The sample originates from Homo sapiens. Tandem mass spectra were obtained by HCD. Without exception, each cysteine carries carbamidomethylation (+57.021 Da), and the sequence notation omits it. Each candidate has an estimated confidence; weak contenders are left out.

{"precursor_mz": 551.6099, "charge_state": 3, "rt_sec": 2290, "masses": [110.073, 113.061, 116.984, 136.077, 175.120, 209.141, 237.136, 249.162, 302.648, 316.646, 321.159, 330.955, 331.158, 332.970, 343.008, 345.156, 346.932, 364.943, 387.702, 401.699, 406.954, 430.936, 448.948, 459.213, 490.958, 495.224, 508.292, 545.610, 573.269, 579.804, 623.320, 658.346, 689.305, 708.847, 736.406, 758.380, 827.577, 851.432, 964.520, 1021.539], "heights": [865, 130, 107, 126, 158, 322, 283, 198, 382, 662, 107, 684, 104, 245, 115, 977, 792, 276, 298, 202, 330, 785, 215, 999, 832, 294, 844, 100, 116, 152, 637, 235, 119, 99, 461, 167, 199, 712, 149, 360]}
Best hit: HVEEHGLDIDGIYR
Confidence in the match: confident, 99%
Modifications: none
Calculated monoisotopic mass: 1651.7954 Da
Precursor neutral mass: 1651.808 Da
Residues whose order the peaks leave open: G11-Y13
Fragment annotation: imm(H) 110.073, imm(Y) 136.077, y1 175.120, a2 209.141, b2 237.136, b5 2+ 316.646, y2-NH3 321.159, b6 2+ 345.156, b7 2+ 401.699, b8 2+ 459.213, b4 495.224, y4 508.292, prec-H2O 3+ 545.610, b10 2+ 573.269, y10 2+ 579.804, y5 623.320, b6 689.305, y12 2+ 708.847, y6 736.406, y13 2+ 758.380, y7 851.432, y8 964.520, y9 1021.539